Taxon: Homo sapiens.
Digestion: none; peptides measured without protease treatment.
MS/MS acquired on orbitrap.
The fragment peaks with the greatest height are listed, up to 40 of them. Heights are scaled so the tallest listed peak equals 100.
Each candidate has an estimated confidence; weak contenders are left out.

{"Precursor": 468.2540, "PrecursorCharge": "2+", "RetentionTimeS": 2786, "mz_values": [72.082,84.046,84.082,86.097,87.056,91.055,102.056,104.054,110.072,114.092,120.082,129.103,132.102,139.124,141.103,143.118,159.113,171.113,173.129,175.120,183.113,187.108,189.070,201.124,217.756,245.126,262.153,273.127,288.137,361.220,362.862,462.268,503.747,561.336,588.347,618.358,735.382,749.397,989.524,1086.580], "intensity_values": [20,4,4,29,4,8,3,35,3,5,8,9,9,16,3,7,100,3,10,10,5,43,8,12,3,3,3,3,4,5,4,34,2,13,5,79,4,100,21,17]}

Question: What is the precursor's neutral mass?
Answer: 934.493 Da; that is (m/z − 1.00728) times 2.

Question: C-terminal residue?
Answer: It is arginine (R).

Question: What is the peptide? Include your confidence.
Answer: SVMGVTVSR
Assignment confidence: firm

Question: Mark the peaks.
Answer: {"y1": 175.12, "y2": 262.15, "y3": 361.22, "y4": 462.27, "y5": 561.34, "y6": 618.36, "y7": 749.40, "b2": 187.11, "y2-NH3": 245.13, "a2": 159.11, "internal VT-CO": 173.13, "internal VT-H2O": 183.11, "internal MG": 189.07, "internal VT": 201.12, "internal VMG": 288.14, "imm(V)": 72.08, "imm(M)": 104.05}

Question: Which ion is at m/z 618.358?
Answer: What appears at m/z 618.358 is y6, namely the last 6 residues (GVTVSR), charge 1+.

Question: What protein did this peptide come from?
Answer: Disco-interacting protein 2 homolog B (DIP2B, Q9P265), residues 525 to 533.

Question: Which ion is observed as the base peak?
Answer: Ion: a2. m/z: 159.113. Corresponds to the first 2 residues (SV), charge 1+, minus CO.

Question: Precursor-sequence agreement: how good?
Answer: theoretical_mz=468.2526; error=+3.0 ppm.